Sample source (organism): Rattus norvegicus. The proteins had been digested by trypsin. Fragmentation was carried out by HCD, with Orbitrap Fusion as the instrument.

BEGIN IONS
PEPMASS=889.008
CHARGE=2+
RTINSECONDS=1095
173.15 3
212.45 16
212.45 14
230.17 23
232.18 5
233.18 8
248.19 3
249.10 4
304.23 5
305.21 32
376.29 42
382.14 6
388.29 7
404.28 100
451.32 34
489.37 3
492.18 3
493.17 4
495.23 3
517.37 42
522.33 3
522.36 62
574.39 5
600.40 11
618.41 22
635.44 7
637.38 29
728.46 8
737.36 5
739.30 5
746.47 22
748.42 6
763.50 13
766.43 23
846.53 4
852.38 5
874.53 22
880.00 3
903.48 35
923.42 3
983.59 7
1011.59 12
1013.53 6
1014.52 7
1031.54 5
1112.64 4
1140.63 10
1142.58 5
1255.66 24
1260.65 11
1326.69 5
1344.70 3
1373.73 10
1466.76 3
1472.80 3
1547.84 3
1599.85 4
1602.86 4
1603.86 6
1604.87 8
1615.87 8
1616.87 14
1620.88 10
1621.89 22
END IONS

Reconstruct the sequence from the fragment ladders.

Precursor at m/z 889.008 and 2+, hence neutral mass 1776.001 Da.

Stepping through the y ions from the C-terminus, beginning from water plus a proton (19.018):
y1 451.32: +432.30 = K(+304.21)
y2 522.36: +71.04 = A
y3 637.38: +115.02 = D
y4 766.43: +129.05 = E
y5 903.48: +137.05 = H
y6 1031.54: +128.06 = Q
y8 1260.65: +229.11 = a gap that may be Q + T (this step gives no order)
y9 1373.73: +113.08 = L/I
Between the last y ion and the whole peptide (MH+): 403.28 = V with the terminal +304.21

b ladder as read from the N-terminus, with a proton (1.007) as the base:
b1 404.28: +403.27 = V with the terminal +304.21
b2 517.37: +113.09 = L/I
b3 618.41: +101.04 = T
b4 746.47: +128.06 = Q
b5 874.53: +128.06 = Q
b6 1011.59: +137.06 = H
b7 1140.63: +129.04 = E
b8 1255.66: +115.03 = D
b9 1326.69: +71.03 = A
From the last b ion up to MH+ less water: 432.31 = K(+304.21)

Answer: the peptide is (tmtpro)-VLTQQHEDAK(tmtpro), with calculated mass 1776.003 Da. The mass differences alone cannot distinguish L from I.

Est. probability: 0.99
Interpreted peaks:
mz,ion
305.21,intact tag
376.29,a1
382.14,internal HED
404.28,b1
451.32,y1
489.37,a2
495.23,internal TQQH
517.37,b2
522.36,y2
600.40,b3-H2O
618.41,b3
637.38,y3
728.46,b4-H2O
746.47,b4
748.42,y4-H2O
766.43,y4
846.53,a5
874.53,b5
880.00,precursor-H2O++
903.48,y5
983.59,a6
1011.59,b6
1013.53,y6-H2O
1014.52,y6-NH3
1031.54,y6
1112.64,a7
1140.63,b7
1142.58,y7-NH3
1255.66,b8
1260.65,y8
1326.69,b9
1373.73,y9